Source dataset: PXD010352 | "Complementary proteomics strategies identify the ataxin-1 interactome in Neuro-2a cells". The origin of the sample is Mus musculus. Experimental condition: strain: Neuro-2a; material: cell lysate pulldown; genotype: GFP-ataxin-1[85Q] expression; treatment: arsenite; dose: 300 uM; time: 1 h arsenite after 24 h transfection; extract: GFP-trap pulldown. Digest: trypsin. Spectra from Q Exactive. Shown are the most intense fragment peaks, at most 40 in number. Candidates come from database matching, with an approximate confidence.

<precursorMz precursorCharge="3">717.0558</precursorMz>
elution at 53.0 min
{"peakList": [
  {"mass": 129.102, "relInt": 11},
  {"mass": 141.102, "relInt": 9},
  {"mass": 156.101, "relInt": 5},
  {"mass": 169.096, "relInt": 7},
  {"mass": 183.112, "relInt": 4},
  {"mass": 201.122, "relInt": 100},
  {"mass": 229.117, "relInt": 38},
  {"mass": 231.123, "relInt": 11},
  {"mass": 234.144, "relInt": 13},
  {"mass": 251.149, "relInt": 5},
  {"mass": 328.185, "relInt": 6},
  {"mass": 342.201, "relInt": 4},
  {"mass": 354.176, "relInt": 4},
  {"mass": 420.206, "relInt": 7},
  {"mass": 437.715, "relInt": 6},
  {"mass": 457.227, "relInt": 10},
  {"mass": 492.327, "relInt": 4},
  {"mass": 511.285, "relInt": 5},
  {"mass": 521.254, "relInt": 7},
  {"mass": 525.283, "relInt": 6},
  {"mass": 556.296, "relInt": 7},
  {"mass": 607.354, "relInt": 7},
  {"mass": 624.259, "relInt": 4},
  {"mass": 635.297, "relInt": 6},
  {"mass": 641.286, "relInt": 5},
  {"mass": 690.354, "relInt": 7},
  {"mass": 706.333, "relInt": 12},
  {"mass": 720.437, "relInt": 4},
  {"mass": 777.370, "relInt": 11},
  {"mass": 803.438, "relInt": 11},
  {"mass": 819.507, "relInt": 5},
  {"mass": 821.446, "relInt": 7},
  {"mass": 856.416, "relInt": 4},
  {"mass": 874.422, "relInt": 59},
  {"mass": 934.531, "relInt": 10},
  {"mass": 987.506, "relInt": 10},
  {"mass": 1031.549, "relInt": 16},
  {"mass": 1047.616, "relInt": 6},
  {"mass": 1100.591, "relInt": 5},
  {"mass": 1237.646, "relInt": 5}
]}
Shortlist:
* DILDVLDKHLIPAANTGESK [near certain]
Formula: C94H157N25O32
Calculated mass: 2148.1426 Da
Protein: 14-3-3 protein epsilon (Ywhae, P62259)
Taxon: Mus musculus
Specificity: one end was not made by the enzyme
Order taken from the database: D1-I2, L6-K8, G17-E18, S19-K20
Annotated peaks: y2+ (234.144); y4+ (420.206); y5+ (521.254); y6+ (635.297); y7+ (706.333); y8+ (777.370); y9+ (874.422); y9++ (437.715); y10+ (987.506); y11+ (1100.591); y12+ (1237.646); b2+ (229.117); b3+ (342.201); b4+ (457.227); b5+ (556.296); b9++ (525.283); y1-H2O+ (129.102); y9-H2O+ (856.416); b9-H2O+ (1031.549); a2+ (201.122); int. PA-CO (141.102); int. PA (169.096); int. HL (251.149); int. LDV (328.185); int. PAAN (354.176); int. KHLI (492.327)